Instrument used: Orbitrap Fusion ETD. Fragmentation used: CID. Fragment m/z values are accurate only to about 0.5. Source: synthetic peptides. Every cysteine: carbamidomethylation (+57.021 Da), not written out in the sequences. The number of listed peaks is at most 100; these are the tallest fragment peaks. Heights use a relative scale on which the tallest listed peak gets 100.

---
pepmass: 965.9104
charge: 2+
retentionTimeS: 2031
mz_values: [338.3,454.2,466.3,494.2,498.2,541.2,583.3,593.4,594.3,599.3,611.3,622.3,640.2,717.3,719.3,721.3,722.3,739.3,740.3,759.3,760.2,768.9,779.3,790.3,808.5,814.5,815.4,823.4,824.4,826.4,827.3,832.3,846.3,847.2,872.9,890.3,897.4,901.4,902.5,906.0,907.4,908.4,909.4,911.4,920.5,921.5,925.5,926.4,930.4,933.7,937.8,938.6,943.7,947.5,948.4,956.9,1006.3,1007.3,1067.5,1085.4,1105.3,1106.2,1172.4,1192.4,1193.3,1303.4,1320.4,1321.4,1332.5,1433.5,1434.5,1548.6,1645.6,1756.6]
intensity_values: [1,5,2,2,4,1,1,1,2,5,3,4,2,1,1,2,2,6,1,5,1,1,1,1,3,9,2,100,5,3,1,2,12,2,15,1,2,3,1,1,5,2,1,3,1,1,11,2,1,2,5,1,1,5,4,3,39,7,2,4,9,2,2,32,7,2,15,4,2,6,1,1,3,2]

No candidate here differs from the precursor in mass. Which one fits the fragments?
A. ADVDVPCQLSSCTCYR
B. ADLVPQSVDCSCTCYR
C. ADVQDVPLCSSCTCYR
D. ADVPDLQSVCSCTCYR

D
Compare the matched b and y ions: 15 for A, 14 for B, 16 for C and 24 for D.

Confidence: 99%
Annotation:
  599.3 y4
  759.3 y5
  846.3 y6
  1006.3 y7
  1105.3 y8
  1192.4 y9
  1320.4 y10
  1645.6 y13
  823.4 y13^2+
  872.9 y14^2+
  611.3 b6
  739.3 b7
  826.4 b8
  925.5 b9
  1085.4 b10
  1172.4 b11
  1332.5 b12
  814.5 y13-H2O^2+
  721.3 b7-H2O
  808.5 b8-H2O
  907.4 b9-H2O
  956.9 prec-H2O^2+
  740.3 b7 13C
  760.2 y5 13C
  827.3 b8 13C
  847.2 y6 13C
  926.4 b9 13C
  1007.3 y7 13C
  1106.2 y8 13C
  1193.3 y9 13C
  1321.4 y10 13C